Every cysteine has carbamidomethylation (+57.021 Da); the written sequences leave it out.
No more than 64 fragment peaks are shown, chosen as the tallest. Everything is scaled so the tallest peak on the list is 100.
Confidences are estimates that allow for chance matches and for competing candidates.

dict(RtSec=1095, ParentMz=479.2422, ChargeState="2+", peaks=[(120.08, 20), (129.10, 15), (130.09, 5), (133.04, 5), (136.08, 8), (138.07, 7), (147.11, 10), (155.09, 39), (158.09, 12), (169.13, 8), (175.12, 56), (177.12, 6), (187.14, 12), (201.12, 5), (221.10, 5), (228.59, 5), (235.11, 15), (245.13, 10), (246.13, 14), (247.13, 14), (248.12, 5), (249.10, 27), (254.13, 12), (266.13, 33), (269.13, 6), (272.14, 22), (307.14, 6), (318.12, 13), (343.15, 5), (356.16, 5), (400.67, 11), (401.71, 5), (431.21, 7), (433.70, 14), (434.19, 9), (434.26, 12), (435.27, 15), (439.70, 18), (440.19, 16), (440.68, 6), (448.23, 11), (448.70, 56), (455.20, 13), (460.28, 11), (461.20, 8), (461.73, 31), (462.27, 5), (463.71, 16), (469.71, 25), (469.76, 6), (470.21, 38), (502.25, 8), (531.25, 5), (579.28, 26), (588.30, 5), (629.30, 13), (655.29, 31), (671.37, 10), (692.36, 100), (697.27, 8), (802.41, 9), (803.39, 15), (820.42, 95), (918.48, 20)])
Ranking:
* HQLMLCR: 0.99
Molecular formula: C39H68N14O10S2; Calculated monoisotopic mass: 956.4684 Da; Precursor mass error: +1.5 ppm; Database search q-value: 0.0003; Measured neutral mass: 956.470 Da; Order taken from the database: L5-C6
Labelled peaks: 175.12: y1; 448.23: y3; 579.28: y4; 692.36: y5; 820.42: y6; 266.13: b2; 158.09: y1-NH3; 318.12: y2-NH3; 431.21: y3-NH3; 803.39: y6-NH3; 248.12: b2-H2O; 249.10: b2-NH3; 133.04: C(cam) immonium

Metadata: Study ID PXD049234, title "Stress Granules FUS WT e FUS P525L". Species of origin: Homo sapiens. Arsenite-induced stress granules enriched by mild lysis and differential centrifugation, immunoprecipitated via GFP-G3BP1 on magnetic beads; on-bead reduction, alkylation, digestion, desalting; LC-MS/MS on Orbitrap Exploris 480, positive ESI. Conditions of this sample: material: stress granule immunoprecipitate; genotype: FUS wild type; treatment: anti-GFP pull-down (GFP-G3BP1); stress: sodium arsenite 0.5 mM. The protein sample was treated with trypsin for digestion. Which instrument and fragmentation? Orbitrap Exploris 480 and HCD.